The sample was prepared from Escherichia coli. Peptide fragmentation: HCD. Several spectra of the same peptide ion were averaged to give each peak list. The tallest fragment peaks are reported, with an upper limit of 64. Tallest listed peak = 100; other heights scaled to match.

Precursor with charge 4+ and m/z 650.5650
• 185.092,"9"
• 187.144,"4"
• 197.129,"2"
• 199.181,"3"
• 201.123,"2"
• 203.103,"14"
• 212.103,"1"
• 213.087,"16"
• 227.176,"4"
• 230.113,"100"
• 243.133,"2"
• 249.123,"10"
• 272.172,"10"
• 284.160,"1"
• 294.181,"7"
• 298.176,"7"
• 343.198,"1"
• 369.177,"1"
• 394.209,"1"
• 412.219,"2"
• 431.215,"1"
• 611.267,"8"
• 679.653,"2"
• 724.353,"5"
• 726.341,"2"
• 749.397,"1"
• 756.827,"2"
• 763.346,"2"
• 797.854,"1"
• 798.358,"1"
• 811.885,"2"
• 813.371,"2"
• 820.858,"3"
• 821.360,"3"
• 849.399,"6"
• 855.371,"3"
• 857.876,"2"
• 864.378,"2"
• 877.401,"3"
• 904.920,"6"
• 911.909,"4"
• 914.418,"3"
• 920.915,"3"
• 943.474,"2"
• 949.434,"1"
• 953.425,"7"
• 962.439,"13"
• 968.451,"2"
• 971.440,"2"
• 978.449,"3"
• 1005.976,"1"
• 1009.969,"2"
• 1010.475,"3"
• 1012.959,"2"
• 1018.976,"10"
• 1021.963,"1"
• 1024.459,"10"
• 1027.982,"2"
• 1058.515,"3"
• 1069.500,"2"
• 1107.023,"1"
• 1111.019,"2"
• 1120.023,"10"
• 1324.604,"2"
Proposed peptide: TTLN(+0.98)GEGLQHEDGHSHIQSLTIPN (0.90)
Molecular formula: C109H171N33O41; Share of listed intensity explained: 50%; Source protein: Pyruvate dehydrogenase E1 component (aceE, P0AFG8); Location: 632-655; Taxon: Escherichia coli; Order not fixed by the main ion series: L3-N4, G5-H16, L20-T21, P23-N24
Assigned peaks: b2-H2O 185.092 | SL internal 201.123 | b2 203.103 | y2-H2O 212.103 | y2-NH3 213.087 | y2 230.113 | b3-H2O 298.176 | y3 343.198 | b4 431.215 | b16 2+ 857.876 | b17 2+ 914.418 | b18 2+ 978.449 | b19-H2O 2+ 1012.959 | b19 2+ 1021.963 | b20-H2O 2+ 1069.500 | b21-H2O 2+ 1120.023